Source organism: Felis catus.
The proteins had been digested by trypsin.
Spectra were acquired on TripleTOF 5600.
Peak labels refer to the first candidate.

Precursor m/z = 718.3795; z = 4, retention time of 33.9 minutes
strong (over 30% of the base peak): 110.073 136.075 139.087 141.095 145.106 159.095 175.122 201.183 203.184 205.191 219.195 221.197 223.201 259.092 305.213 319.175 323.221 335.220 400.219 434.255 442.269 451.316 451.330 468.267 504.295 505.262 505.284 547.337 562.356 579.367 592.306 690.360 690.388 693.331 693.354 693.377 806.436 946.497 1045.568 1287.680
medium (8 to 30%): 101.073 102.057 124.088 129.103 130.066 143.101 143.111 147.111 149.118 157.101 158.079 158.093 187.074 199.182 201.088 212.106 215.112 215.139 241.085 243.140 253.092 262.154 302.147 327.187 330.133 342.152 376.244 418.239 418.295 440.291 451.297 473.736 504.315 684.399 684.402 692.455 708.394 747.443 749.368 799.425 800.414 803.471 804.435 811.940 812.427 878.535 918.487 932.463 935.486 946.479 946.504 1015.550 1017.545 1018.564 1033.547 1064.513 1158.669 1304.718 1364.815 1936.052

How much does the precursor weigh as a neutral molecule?
From (m/z − 1.00728) × 4 we get 2869.489 Da.

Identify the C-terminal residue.
K (lysine).

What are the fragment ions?
mz,ion
451.316,y1+
579.367,y2+
692.455,y3+
878.535,y5+
434.255,b1+
547.337,b2+
684.399,b3+
799.425,b4+
400.219,b4++
946.497,b5+
1045.568,b6+
1158.669,b7+
1287.680,b8+
562.356,y2-NH3+
110.073,H immonium
305.213,intact tag

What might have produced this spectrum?
- [+304.2054]-EIHDFVLEQFNTSQGELQK[+304.2054] (prob. 0.99)

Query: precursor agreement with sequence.
Taking 718.3841 as the calculated m/z, the error equals -6.4 ppm.

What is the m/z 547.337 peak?
m/z 547.337 corresponds to b2+, i.e. the first 2 residues (EI), charge 1+.

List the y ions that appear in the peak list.
y1, y2, y3 and y5.

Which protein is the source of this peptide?
1-phosphatidylinositol 4-kinase (PI4KA, A0ABI8ADM1), residues 404 to 422.